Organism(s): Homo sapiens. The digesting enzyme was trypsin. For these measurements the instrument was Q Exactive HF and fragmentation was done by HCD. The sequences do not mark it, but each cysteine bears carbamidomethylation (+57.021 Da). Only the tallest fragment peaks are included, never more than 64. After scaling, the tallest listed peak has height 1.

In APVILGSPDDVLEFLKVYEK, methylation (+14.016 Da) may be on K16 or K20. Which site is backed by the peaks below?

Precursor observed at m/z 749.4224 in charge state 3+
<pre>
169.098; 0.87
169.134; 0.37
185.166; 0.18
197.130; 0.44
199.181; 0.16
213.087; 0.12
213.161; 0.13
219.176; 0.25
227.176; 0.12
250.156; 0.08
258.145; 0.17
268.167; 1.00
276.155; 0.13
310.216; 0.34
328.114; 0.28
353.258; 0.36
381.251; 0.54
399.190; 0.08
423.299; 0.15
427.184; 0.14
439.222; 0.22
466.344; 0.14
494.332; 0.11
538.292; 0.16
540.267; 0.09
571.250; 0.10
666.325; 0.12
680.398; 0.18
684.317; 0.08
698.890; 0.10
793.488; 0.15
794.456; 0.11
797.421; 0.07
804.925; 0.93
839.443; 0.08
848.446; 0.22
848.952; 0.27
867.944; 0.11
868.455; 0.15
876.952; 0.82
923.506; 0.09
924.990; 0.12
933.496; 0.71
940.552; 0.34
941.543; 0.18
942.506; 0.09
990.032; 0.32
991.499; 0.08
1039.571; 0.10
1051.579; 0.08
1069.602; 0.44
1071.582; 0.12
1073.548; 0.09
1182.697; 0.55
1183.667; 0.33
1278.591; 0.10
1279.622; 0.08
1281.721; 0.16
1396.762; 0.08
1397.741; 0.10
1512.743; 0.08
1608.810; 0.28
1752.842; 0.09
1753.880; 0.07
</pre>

Localization to K16 is in line with y2 at 276.155, y3 at 439.222 and y4 at 538.292; localization to K20 is not. The location is K16: APVILGSPDDVLEFLK[Methyl]VYEK.

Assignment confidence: probable, 90%
Assignments:
b2	169.098
internal-PV-CO	169.134
internal-VI-CO	185.166
internal-PV	197.130
internal-IL-CO	199.181
internal-PD	213.087
internal-VI	213.161
internal-IL	227.176
b3-H2O	250.156
y2-H2O	258.145
b3	268.167
y2	276.155
internal-PDD	328.114
a4	353.258
b4	381.251
internal-PVIL	423.299
internal-PDDV	427.184
y3	439.222
b5	494.332
y4	538.292
internal-PDDVL	540.267
y5	680.398
y11(2+)	698.890
y6	793.488
y13(2+)	804.925
y14-H2O(2+)	839.443
y14(2+)	848.446
y14(2+) M+1	848.952
y15-H2O(2+)	867.944
y15-NH3(2+)	868.455
y15(2+)	876.952
y7-NH3	923.506
y16-NH3(2+)	924.990
y16(2+)	933.496
y7	940.552
y17(2+)	990.032
y18(2+)	1039.571
y8-H2O	1051.579
y8	1069.602
y9	1182.697
y10	1281.721
y11	1396.762